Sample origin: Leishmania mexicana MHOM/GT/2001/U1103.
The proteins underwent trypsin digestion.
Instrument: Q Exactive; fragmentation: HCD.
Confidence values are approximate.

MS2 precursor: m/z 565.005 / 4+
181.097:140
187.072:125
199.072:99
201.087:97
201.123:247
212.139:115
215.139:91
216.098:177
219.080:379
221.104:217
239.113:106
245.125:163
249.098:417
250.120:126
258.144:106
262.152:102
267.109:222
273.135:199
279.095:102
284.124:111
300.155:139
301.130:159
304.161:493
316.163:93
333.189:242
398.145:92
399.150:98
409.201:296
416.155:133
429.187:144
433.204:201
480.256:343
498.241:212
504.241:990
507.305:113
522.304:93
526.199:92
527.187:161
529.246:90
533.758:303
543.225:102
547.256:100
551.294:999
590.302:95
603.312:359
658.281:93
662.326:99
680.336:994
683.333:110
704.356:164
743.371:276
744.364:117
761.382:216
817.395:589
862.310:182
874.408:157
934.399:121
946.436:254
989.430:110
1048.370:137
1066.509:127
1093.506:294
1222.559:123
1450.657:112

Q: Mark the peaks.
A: 262.152: y2, 333.189: y3, 480.256: y4, 551.294: y5, 680.336: y6, 817.395: y7, 409.201: y7^2, 273.135: y7^3, 946.436: y8, 1093.506: y9, 547.256: y9^2, 1222.559: y10, 1450.657: y12, 216.098: b2, 245.125: y2-17, 316.163: y3-17, 662.326: y6-18, 199.072: b2-17, 989.430: b16-18^2, 416.155: int(HYD), 429.187: int(YQH)

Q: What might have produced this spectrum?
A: TNYQHYDLEFEHEAFASR [high]

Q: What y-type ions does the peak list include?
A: y2, y3, y4, y5, y6, y7, y8, y9, y10 and y12.

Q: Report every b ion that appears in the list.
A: b2.

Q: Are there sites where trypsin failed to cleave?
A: Count: 0.